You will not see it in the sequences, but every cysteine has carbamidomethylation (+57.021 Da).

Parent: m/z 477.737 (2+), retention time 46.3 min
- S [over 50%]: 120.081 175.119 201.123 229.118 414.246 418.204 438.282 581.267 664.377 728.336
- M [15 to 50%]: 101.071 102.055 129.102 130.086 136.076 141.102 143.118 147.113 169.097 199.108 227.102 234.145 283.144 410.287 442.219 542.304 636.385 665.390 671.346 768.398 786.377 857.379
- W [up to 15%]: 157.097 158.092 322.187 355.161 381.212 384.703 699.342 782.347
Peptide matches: {"APSGNFFSK": "99%"}
Theoretical neutral mass: 953.4607 Da | Cleavages seen: 6 of 8 | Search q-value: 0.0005 | From protein: Antifreeze protein (D9Q98_007846, A0A9D4THN4) | Species: Chlorella vulgaris | Residues the ladder does not order: G4-F6
Fragment assignments: 120.081 [immonium F]; 129.102 [y1-H2O]; 130.086 [y1-NH3]; 141.102 [a2]; 147.113 [y1]; 169.097 [b2]; 234.145 [y2]; 381.212 [y3]; 442.219 [y8++]; 699.342 [y6]; 786.377 [y7]
Another precursor seems to contribute: RPLAPEPEQPAAR (3+), giving 175.119 [y1]; 414.246 [y4]; 438.282 [b4]; 542.304 [y5]; 664.377 [b6]; 671.346 [y6]; 768.398 [y7]

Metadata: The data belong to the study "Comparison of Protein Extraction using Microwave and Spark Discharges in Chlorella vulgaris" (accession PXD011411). Source organism: Chlorella vulgaris. Pellets bead-homogenised in TRIS/NaCl/TCEP buffer with CHAPS rinse; acetone precipitation, TCEP reduction, iodoacetamide alkylation, trypsin digestion, C18 stage-tip desalting; nano-LC reversed-phase C18 245 min gradient on Q Exactive, DDA Top10 HCD, label-free. The sample: material: whole cells; treatment: spark discharge; extract: pellet; time: directly processed. Digestion protease: trypsin. Fragment spectra were generated by HCD and measured on Q Exactive.